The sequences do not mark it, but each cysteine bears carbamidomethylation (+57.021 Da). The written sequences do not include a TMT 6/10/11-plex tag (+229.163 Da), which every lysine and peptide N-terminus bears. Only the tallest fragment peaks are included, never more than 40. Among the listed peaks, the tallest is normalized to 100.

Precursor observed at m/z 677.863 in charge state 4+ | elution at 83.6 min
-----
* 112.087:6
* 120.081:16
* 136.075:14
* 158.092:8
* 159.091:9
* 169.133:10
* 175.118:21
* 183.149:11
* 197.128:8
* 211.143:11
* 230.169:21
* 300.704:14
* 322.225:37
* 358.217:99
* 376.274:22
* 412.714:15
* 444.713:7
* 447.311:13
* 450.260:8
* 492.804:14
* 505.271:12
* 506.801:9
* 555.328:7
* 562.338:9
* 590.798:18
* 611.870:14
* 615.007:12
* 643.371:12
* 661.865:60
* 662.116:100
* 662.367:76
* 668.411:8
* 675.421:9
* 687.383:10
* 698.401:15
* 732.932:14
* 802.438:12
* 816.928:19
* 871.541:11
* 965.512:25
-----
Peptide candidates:
- TLRDPSLPLLELQDIM(ox)TSVSGR, carrying a sodium ion in place of a proton (+21.982 Da) at an undetermined site 40%
Measured neutral mass: 2707.423 Da
Matched peaks:
immonium R-NH3 112.087
y1-NH3+ 158.092
y1+ 175.118
tag ion 230.169
b3++ 300.704
b4++ 358.217
b6++ 450.260
y5+ 505.271
b7++ 506.801
b8++ 555.328
b9++ 611.870
parent-CH4SO++++ 661.865
parent-CH4SO++++ isotope 662.116
parent-CH4SO++++ 2nd isotope 662.367
b10++ 668.411
b4-NH3+ 698.401
b11++ 732.932
y8-CH4SO+ 802.438

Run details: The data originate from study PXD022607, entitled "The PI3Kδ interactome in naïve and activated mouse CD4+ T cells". The sample was obtained from Mus musculus. Conditions of this sample: material: CD4+ T cell blasts; extract: streptavidin affinity purification; mixed: p110δ-AviTag vs control pull-down, unstimulated vs TCR-stimulated. Digest: trypsin. MS2 spectra: HCD, acquired on Q Exactive Plus.